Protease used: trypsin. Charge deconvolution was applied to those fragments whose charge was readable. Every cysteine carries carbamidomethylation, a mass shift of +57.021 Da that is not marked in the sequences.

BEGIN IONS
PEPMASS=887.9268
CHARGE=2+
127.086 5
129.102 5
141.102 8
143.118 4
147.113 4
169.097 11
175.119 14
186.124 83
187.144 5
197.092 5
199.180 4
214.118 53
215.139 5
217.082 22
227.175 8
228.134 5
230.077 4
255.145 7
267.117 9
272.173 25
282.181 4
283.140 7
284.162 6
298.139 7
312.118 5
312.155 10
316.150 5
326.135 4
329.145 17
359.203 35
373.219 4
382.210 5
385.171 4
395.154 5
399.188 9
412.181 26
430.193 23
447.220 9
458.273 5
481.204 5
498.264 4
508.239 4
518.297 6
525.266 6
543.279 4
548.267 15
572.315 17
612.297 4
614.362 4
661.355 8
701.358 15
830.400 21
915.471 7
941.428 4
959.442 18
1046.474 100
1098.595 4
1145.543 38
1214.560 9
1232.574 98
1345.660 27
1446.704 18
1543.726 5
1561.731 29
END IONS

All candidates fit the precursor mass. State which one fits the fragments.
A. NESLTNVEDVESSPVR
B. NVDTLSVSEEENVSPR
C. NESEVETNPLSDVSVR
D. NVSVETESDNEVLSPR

NVDTLSVSEEENVSPR, choice B.

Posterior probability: 0.99
Peak annotations: 175.12 y1 +R, 272.17 y2 +P, 359.20 y3 +S, 458.27 y4 +V, 572.32 y5 +N, 701.36 y6 +E, 830.40 y7 +E, 959.44 y8 +E, 1046.47 y9 +S, 1145.54 y10 +V, 1232.57 y11 +S, 1345.66 y12 +L, 1446.70 y13 +T, 1561.73 y14 +D, 214.12 b2 +NV, 329.15 b3 +D, 430.19 b4 +T, 543.28 b5 +L, 255.15 y2-NH3, 941.43 y8-H2O, 1214.56 y11-H2O, 1543.73 y14-H2O, 197.09 b2-NH3, 312.12 b3-NH3, 412.18 b4-H2O, 525.27 b5-H2O, 612.30 b6-H2O, 186.12 a2, 187.14 internal-TL-CO, 215.14 internal-TL, 217.08 internal-DT, 284.16 internal-VSP, 298.14 internal-VDT-H2O, 316.15 internal-VDT